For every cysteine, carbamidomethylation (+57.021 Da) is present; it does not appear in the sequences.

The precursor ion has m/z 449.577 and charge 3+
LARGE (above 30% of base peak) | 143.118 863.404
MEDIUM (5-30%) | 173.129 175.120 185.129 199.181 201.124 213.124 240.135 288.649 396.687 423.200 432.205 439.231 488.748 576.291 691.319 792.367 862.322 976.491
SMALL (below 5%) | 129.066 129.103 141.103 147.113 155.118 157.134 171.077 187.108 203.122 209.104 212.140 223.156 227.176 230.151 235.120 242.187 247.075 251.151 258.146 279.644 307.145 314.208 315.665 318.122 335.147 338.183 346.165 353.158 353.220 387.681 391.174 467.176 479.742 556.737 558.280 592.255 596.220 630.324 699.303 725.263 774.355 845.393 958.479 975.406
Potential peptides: unassigned
Neutral mass: 1345.709 Da

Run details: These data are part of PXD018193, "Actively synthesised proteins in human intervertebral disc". Sample: Homo sapiens. The peptides result from digestion with trypsin. Acquired on Orbitrap Fusion Lumos with HCD.